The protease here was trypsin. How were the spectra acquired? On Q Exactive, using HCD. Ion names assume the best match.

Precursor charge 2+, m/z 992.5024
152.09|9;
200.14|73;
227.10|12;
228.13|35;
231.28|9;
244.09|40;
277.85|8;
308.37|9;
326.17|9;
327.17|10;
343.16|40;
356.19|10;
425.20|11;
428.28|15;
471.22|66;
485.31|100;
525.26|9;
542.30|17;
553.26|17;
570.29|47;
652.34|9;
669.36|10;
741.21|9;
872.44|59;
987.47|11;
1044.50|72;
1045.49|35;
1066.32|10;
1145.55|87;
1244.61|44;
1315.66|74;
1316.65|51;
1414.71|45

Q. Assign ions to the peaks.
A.
  428.28 y4
  485.31 y5
  872.44 y9
  987.47 y10
  1044.50 y11
  1145.55 y12
  1244.61 y13
  1315.66 y14
  1414.71 y15
  228.13 b2
  356.19 b3
  471.22 b4
  570.29 b5
  669.36 b6
  553.26 b5-NH3
  652.34 b6-NH3
  200.14 a2
  542.30 a5
  244.09 internal-QD
  343.16 internal-QDV

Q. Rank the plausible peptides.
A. NIQDVVAVTGDGTNDGPALK
Confidence: 0.99

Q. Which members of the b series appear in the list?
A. b2, b3, b4, b5 and b6.

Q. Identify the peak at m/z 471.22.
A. m/z 471.22 is due to b4, that is, the first 4 residues (NIQD), charge 1+.